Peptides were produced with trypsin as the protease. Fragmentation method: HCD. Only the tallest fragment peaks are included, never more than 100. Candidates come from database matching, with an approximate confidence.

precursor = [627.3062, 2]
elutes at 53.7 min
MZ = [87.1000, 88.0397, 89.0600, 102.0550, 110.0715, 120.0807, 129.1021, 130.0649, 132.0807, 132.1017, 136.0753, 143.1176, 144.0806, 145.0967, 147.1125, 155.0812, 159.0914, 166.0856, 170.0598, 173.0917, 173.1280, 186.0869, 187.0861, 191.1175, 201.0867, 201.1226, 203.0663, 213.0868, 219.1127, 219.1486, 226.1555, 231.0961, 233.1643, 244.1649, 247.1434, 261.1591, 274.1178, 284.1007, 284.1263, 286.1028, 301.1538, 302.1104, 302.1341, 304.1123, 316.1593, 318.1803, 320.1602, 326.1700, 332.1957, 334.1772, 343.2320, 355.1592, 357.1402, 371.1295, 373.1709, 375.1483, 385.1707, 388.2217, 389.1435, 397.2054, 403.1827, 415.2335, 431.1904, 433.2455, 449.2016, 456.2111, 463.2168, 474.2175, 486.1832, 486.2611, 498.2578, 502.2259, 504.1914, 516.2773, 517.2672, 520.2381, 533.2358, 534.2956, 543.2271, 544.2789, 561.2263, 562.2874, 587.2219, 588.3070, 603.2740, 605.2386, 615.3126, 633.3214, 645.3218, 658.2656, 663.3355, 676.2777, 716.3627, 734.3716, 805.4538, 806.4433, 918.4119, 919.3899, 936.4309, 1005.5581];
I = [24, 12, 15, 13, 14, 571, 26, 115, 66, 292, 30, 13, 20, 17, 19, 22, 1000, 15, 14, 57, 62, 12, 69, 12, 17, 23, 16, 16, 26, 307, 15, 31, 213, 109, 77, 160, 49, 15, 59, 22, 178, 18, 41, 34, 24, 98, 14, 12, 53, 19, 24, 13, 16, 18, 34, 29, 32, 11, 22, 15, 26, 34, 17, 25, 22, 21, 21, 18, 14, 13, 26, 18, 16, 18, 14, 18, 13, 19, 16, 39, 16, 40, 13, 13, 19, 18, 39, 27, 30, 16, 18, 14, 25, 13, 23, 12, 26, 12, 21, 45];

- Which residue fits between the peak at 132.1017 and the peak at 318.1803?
  The gap comes to 186.0786. The residue that fits is tryptophan (W), residue mass 186.0793.

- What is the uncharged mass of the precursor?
  That works out to 1252.598 Da: (m/z − 1.00728) × 2.

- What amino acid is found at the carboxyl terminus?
  That is leucine or isoleucine (L/I).

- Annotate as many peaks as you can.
  159.0914  immonium W
120.0807  immonium F
132.1017  y1
233.1643  a2
261.1591  b2
318.1803  y2
173.0917  internal AT
332.1957  b3
274.1178  internal DW-CO
302.1341  internal ATE
562.2874  b5
544.2789  b5-H2O
615.3126  b6-H2O
304.1123  internal TSD
373.1709  internal ATEA
415.2335  b4-H2O
231.0961  internal TE
375.1483  internal ATSD
633.3214  b6
918.4119  b9-H2O
403.1827  internal TEAT
219.1127  internal FA
716.3627  b7-H2O
433.2455  b4
389.1435  internal SDW
155.0812  internal AT-H2O
449.2016  internal FATE
286.1028  internal TSD-H2O
936.4309  b9
603.2740  y5-H2O
520.2381  y4
502.2259  y4-H2O
302.1104  internal DW
201.0867  internal EA
145.0967  internal AT-CO
213.0868  internal TE-H2O
203.0663  internal SD
320.1602  internal FAT
734.3716  b7
102.0550  immonium E
88.0397  immonium D
191.1175  internal FA-CO

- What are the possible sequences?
  LFATEATSDWL (confident, 99%)

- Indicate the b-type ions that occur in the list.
  b2, b3, b4, b5, b6, b7 and b9.